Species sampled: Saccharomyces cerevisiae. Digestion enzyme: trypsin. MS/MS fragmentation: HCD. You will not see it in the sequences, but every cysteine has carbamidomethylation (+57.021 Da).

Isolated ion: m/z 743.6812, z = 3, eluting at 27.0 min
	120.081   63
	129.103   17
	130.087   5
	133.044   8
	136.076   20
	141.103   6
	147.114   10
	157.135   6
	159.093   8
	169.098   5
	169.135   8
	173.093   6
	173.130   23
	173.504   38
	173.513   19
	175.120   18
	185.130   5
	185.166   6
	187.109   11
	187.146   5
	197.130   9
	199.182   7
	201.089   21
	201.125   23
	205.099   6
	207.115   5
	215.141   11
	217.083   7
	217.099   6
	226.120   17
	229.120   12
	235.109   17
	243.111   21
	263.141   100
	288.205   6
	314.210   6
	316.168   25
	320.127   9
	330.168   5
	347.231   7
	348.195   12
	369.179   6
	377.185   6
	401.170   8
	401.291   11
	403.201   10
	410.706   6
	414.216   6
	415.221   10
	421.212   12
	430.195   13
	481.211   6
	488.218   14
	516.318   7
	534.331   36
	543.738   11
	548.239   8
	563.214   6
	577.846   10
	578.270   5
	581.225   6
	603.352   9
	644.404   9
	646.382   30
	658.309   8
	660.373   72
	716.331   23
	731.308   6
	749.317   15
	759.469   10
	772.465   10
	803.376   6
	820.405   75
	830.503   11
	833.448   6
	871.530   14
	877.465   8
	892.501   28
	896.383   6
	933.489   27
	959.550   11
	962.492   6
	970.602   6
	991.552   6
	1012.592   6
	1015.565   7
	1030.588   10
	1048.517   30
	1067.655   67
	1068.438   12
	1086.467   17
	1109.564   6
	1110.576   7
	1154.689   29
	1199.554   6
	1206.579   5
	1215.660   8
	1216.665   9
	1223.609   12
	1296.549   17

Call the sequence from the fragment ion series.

The precursor sits at m/z 743.6812 with charge 3+, so the neutral mass is 2228.022 Da.

The y-ion series, read from the C-terminus, with a start of 19.018 (water plus a proton):
y1 175.120: +156.102 = R
y2 288.205: +113.085 = L/I
y3 401.291: +113.086 = L/I
y4 516.318: +115.027 = D
y5 603.352: +87.034 = S
y6 660.373: +57.021 = G
y7 820.405: +160.032 = C(+57.02)
y8 933.489: +113.084 = L/I
y9 1048.517: +115.028 = D
How far from the last y ion to MH+? 1180.51 = an unread stretch

b ions, from the N-terminus, starting at a proton (1.007):
b2 205.099: +204.092 = a gap that could be F + G
b3 320.127: +115.028 = D
b 581.225: +261.098 = a gap that could be C(+57.02) + T, or F + N, or M(+15.99) + N
b 749.317: +168.092 = a gap that could be A + P
b 896.383: +147.066 = F
b 1068.438: +172.055 = a gap that could be D + G
b 1296.549: +228.111 = a gap that could be D + L/I, or E + V, or M + P

Between the cleavages of b 1068.438 and y 1048.517, by the precursor mass: 113.08 = L/I

Together the steps give <204.092>D<261.098><168.092>F<172.055>LDLCGSDLLR, with each open stretch written as its mass. L is written for L/I.

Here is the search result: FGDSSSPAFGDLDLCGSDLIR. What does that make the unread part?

204.092 = FG (calculated 204.090)
261.098 = SSS (calculated 261.096)
168.092 = PA (calculated 168.090)
172.055 = GD (calculated 172.048)
Peptide mass: 2228.006 Da (calculated).

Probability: 99%
Fragment annotation: 120.081 (imm. F); 133.044 (imm. C(cam)); 175.120 (y1+); 205.099 (b2+); 288.205 (y2+); 316.168 (int. PAF); 320.127 (b3+); 401.170 (int. GDLD); 401.291 (y3+); 403.201 (int. SPAF); 410.706 (y7++); 488.218 (int. PAFGD); 516.318 (y4+); 563.214 (b6-H2O+); 581.225 (b6+); 603.352 (y5+); 660.373 (y6+); 731.308 (b8-H2O+); 749.317 (b8+); 803.376 (y7-NH3+); 820.405 (y7+); 896.383 (b9+); 933.489 (y8+); 1048.517 (y9+); 1068.438 (b11+); 1296.549 (b13+)